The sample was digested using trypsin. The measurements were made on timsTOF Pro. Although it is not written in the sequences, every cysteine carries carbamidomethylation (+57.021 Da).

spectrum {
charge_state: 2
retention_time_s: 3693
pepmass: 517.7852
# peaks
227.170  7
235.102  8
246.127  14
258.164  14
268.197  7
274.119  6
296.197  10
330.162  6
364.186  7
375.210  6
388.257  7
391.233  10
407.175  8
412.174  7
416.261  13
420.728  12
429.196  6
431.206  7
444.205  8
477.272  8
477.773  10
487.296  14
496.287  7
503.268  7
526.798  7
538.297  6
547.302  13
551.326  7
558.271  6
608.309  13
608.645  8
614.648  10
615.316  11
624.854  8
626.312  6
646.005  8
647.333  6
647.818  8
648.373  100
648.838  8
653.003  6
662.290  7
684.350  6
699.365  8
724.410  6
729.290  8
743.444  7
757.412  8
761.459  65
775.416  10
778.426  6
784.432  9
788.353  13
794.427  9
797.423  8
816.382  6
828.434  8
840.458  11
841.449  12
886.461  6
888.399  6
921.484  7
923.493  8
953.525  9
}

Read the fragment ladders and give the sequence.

Precursor m/z 517.7852 at 2+ works out to 1033.556 Da neutral mass.

y series, read from the C-terminus, beginning at water plus a proton (19.018):
y 388.257: +369.239 = a gap that this step does not resolve
y 551.326: +163.069 = Y
y 648.373: +97.047 = P
y 761.459: +113.086 = L/I
y 921.484: +160.025 = C(+57.02)
From the final y ion to the full peptide (MH+): 113.08 = L/I

b fragments, read from the N-terminus, starting with one proton (1.007):
b2 274.119: +273.112 = a gap consistent with C(+57.02) + L/I, or S + W
b 647.333: +373.214 = a gap that this step does not resolve
The whole peptide (MH+ - H2O) lies 369.22 above the last b ion, matching a gap that this step does not resolve

Combined: LCLPY[369.239]. These steps give only the mass of each gap. Each L may be isoleucine.

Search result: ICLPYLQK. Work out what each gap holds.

- LQK: calculated 369.238, observed 369.239
Whole peptide: calculated 1033.563 Da, measured 1033.556.

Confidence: 0.90
Fragment matches: 246.127 -> a(2); 274.119 -> b(2); 388.257 -> y(3); 487.296 -> internal LPYL; 551.326 -> y(4); 647.333 -> b(5); 648.373 -> y(5); 761.459 -> y(6); 921.484 -> y(7)
Likely interfering peptide: ILADEKTDEVLGVHMIGAR, 4+, precursor 517.53. Ions: 416.261 -> y(4); 547.302 -> y(5); 840.458 -> y(8); 886.461 -> b(8)